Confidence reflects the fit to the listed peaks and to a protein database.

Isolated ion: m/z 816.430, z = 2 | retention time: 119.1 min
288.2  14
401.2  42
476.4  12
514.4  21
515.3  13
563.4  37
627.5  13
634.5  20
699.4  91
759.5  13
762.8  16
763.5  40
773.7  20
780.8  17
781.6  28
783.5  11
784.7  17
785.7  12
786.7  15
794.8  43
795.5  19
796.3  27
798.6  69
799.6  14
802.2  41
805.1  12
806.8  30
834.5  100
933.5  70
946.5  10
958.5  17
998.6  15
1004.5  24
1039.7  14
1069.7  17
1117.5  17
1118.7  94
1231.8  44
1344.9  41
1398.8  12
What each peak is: 288.2 = b(2); 401.2 = b(3); 476.4 = y(4); 514.4 = b(4); 563.4 = y(5); 634.5 = y(6); 699.4 = b(6); 763.5 = y(7); 781.6 = b(7)-NH3; 798.6 = b(7); 799.6 = b(7) 13C; 834.5 = y(8); 933.5 = y(9); 998.6 = b(9); 1004.5 = y(10); 1069.7 = b(10); 1118.7 = y(11); 1231.8 = y(12); 1344.9 = y(13); 1398.8 = b(13)
Ranked matches: {"[+57.0215]-TELINAVAEASELSK": "likely"}

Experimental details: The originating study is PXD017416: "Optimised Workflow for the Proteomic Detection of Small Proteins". Sample origin: Bacillus subtilis subsp. subtilis str. 168. Digestion protease: trypsin. How were the ions fragmented? By CID. Low-resolution MS/MS; allow 0.5 m/z on fragment masses.